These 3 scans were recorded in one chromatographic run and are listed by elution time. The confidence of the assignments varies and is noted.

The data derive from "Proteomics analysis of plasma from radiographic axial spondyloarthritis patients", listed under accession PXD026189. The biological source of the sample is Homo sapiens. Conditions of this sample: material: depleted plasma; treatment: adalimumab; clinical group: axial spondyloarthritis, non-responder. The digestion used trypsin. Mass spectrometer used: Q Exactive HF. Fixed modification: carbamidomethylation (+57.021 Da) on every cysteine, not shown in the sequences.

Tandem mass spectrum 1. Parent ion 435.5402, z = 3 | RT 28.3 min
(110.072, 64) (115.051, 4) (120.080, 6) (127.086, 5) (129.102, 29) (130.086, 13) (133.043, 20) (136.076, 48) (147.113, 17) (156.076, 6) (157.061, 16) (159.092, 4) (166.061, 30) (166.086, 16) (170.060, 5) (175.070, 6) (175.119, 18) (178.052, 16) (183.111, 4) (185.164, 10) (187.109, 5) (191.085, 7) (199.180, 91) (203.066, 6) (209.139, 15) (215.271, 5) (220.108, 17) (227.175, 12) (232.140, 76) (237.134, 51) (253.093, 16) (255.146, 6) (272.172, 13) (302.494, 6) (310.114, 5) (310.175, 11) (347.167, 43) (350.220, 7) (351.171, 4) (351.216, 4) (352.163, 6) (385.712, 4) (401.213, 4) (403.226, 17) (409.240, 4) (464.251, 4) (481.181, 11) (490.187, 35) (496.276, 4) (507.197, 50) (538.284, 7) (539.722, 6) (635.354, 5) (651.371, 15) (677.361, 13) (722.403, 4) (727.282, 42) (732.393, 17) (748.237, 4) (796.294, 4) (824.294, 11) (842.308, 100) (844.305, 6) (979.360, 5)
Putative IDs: none found

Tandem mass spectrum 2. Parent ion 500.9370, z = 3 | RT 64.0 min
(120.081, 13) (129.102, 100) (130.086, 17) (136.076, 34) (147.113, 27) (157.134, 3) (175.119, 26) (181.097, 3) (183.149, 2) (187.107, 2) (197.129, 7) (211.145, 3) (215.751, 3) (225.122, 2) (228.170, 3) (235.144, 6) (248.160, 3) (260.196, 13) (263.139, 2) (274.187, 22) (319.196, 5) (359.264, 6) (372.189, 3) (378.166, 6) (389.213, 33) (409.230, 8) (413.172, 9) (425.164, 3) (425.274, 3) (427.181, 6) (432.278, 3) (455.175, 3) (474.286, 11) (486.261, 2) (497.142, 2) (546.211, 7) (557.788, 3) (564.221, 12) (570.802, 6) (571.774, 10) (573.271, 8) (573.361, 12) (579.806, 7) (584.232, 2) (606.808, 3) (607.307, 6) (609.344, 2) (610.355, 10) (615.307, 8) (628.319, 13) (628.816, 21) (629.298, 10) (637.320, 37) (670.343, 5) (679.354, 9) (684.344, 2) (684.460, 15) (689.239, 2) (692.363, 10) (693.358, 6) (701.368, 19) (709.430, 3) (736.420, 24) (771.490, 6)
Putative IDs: unknown

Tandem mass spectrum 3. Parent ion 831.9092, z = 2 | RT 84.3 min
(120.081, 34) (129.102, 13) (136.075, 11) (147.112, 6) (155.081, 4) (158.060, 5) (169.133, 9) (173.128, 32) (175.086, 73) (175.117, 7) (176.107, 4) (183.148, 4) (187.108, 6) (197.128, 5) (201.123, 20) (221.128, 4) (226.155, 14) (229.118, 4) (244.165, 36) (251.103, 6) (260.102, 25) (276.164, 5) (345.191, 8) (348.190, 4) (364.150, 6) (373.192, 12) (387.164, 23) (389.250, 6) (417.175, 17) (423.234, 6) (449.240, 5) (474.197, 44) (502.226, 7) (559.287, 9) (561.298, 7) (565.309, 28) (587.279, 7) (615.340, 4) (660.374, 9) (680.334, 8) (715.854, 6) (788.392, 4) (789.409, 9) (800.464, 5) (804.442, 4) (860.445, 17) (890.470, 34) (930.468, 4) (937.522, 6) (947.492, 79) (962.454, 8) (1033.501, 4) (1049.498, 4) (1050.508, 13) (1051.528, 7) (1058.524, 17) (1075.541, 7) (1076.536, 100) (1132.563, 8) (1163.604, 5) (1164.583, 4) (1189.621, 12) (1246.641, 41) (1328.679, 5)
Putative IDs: unassigned